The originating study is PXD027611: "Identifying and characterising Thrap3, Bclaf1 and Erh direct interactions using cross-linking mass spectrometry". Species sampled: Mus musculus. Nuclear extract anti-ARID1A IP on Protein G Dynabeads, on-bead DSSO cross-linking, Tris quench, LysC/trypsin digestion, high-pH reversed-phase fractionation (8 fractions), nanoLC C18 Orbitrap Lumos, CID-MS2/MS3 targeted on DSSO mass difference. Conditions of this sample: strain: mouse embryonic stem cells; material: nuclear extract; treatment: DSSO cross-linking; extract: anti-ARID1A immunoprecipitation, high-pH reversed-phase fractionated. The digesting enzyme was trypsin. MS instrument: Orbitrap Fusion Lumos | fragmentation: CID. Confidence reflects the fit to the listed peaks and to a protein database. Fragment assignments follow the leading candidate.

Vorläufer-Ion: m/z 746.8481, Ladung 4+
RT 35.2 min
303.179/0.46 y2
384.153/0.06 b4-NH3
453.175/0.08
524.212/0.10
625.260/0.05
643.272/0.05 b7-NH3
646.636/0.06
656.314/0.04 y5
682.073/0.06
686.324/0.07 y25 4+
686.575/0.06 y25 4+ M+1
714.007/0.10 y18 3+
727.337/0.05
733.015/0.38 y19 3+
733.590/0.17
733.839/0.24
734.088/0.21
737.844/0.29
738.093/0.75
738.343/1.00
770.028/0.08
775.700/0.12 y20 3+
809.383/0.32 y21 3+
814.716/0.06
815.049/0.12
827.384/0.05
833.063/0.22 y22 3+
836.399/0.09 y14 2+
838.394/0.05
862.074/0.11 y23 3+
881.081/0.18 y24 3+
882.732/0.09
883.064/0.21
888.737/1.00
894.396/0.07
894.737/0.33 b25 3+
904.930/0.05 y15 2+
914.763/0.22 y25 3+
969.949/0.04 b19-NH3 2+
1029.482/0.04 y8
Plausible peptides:
1) QNTGSATQGPAYHGVNRTDEMLHTDQR 0.99
PTMs: none; Elemental formula: C121H190N42O45S; Error: +1.4 ppm; Bond coverage: 13 of 26; Organism: Mus musculus; Residues whose order the peaks leave open: Q1-N2, P10-Y12, G14-D19, E20-L22, H23-D25, Q26-R27